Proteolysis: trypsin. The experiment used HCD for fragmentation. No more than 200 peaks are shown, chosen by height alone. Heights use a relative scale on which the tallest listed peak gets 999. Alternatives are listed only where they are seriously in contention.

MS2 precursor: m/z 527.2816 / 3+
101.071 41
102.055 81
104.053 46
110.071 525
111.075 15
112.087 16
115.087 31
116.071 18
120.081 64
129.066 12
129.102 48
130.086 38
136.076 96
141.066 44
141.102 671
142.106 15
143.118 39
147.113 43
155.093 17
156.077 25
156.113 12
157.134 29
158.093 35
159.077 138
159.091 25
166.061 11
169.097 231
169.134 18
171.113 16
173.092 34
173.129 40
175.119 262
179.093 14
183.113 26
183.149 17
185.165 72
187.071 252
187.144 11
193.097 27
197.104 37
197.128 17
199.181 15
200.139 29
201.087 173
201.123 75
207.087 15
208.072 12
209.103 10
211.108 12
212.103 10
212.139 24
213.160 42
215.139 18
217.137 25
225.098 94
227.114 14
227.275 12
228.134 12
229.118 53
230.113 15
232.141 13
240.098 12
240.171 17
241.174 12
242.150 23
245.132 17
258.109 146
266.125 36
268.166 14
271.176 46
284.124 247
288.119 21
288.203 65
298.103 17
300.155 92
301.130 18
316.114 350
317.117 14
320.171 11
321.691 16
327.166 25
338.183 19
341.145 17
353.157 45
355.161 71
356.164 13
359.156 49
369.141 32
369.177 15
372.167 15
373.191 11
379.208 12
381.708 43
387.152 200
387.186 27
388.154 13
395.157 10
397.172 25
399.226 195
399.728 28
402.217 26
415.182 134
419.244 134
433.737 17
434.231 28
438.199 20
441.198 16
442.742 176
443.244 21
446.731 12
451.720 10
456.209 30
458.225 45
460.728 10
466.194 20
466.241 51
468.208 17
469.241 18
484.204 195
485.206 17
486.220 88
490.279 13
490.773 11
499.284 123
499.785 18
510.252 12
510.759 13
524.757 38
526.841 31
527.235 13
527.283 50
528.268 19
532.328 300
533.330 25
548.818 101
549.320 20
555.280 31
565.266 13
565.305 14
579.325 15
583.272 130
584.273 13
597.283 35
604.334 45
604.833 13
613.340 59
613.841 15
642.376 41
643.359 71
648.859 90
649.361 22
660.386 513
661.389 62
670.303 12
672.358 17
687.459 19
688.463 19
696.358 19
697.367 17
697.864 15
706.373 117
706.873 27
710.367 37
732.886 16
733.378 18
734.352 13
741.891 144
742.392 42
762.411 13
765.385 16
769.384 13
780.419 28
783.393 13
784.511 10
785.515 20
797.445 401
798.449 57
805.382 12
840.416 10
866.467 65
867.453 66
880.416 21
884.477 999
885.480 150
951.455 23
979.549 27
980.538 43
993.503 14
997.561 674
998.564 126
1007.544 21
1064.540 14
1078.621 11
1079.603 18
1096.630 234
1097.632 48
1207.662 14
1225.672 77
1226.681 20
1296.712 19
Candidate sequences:
1) PADAEVISHQLMLR (very strong)
Formula: C68H114N20O21S
Theoretical neutral mass: 1578.8188 Da
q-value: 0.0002
Peak assignments:
immonium Q	101.071
immonium E	102.055
immonium M	104.053
immonium H	110.071
immonium H M+1	111.075
immonium R-NH3	112.087
a2	141.102
a2 M+1	142.106
y1-NH3	158.093
int. AD-CO	159.077
b2	169.097
int. AE-CO	173.092
int. IS-CO	173.129
y1	175.119
int. IS-H2O	183.113
int. VI-CO	185.165
int. AD	187.071
int. SH-CO	197.104
int. AE	201.087
int. IS	201.123
int. SH-H2O	207.087
int. EV-H2O	211.108
int. VI	213.160
int. LM-CO	217.137
int. SH	225.098
int. EV	229.118
int. QL	242.150
int. LM	245.132
int. ADA	258.109
int. HQ	266.125
y2-NH3	271.176
b3	284.124
y2	288.203
int. DAE-H2O	298.103
int. AEV	300.155
int. DAE	316.114
int. DAE M+1	317.117
int. ISH-H2O	320.171
a4	327.166
int. ISH	338.183
int. SHQ	353.157
b4	355.161
b4 M+1	356.164
int. QLM	373.191
int. HQL	379.208
int. ADAE	387.152
int. ADAE M+1	388.154
y6²⁺	399.226
y6²⁺ M+1	399.728
y3-NH3	402.217
int. DAEV	415.182
y3	419.244
y7-H2O²⁺	433.737
y7-NH3²⁺	434.231
y7²⁺	442.742
y7²⁺ M+1	443.244
b9-H2O²⁺	451.720
a5	456.209
b9²⁺	460.728
b5-H2O	466.194
int. ISHQ	466.241
b5	484.204
b5 M+1	485.206
y8-H2O²⁺	490.279
y8-NH3²⁺	490.773
y8²⁺	499.284
y8²⁺ M+1	499.785
int. HQLM	510.252
b10²⁺	524.757
prec³⁺	527.283
y4	532.328
y4 M+1	533.330
y9²⁺	548.818
y9²⁺ M+1	549.320
a6	555.280
b6-H2O	565.266
b6	583.272
b6 M+1	584.273
y10-H2O²⁺	604.334
y10-H2O²⁺ M+1	604.833
y10²⁺	613.340
y10²⁺ M+1	613.841
y5-NH3	643.359
y11²⁺	648.859
y11²⁺ M+1	649.361
y5	660.386
y5 M+1	661.389
b7	696.358
b7 M+1	697.367
y12²⁺	706.373
y12²⁺ M+1	706.873
y13-H2O²⁺	732.886
y13-NH3²⁺	733.378
y13²⁺	741.891
y13²⁺ M+1	742.392
b8-H2O	765.385
y6-NH3	780.419
b8	783.393
y6	797.445
y6 M+1	798.449
y7-H2O	866.467
y7-NH3	867.453
y7	884.477
y7 M+1	885.480
y8-H2O	979.549
y8-NH3	980.538
y8	997.561
y8 M+1	998.564
y9-H2O	1078.621
y9-NH3	1079.603
y9	1096.630
y9 M+1	1097.632
y10-H2O	1207.662
y10	1225.672
y10 M+1	1226.681
y11	1296.712